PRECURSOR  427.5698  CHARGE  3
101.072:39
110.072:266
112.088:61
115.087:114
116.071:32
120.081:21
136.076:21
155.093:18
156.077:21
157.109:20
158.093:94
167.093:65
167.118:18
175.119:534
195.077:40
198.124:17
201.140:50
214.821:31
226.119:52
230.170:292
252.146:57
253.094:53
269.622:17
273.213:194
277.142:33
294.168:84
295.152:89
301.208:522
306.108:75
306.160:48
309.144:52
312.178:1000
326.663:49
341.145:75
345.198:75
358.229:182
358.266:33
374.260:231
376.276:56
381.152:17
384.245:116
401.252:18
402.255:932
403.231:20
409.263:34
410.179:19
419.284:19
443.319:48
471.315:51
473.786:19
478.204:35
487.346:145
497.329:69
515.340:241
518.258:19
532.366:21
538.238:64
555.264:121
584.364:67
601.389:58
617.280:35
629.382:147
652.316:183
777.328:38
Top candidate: (tmt)-ATINPQDHR
P(correct): 99%
Formula: C51[13C]4H90N17[15N]O17
Calculated mass: 1279.6836 Da
Backbone bonds with an ion: 7 of 8
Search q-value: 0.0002
Organism: Mus musculus
Order not fixed by the main ion series: Q6-D7
Fragment matches: immonium Q = 101.072, immonium H = 110.072, immonium R-NH3 = 112.088, y1-H2O+ = 157.109, y1-NH3+ = 158.093, y1+ = 175.119, int(PQ-CO) = 198.124, int(PQ) = 226.119, intact tag = 230.170, int(DH) = 253.094, y4-NH3++ = 269.622, a1+ = 273.213, y2-H2O+ = 294.168, y2-NH3+ = 295.152, b1+ = 301.208, y2+ = 312.178, y5++ = 326.663, int(PQD) = 341.145, a2+ = 374.260, int(QDH) = 381.152, b2-H2O+ = 384.245, b2+ = 402.255, y3-NH3+ = 410.179, int(PQDH) = 478.204, a3+ = 487.346, b3-H2O+ = 497.329, b3+ = 515.340, y4-NH3+ = 538.238, y4+ = 555.264, a4+ = 601.389, b4+ = 629.382, y5+ = 652.316

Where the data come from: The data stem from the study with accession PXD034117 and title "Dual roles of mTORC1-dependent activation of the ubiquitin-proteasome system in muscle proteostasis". In terms of species, the sample is from Mus musculus. The sample: material: skeletal muscle. The peptides result from digestion with trypsin. Measurements were performed with Q Exactive HF as the instrument.